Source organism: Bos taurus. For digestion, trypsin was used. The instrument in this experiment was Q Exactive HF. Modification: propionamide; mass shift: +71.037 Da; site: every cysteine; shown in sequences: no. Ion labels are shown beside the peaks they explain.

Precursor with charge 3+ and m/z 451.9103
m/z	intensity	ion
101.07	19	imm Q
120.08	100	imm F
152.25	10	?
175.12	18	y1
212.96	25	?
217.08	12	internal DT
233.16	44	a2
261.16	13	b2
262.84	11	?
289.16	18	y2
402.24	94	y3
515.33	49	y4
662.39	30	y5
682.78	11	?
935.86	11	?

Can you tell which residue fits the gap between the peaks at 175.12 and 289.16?
The interval measures 114.04 and matches asparagine (N), residue mass 114.04.

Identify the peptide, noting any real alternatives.
FIDTSQFILNR [near certain, 99%]

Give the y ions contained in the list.
y1, y2, y3, y4 and y5.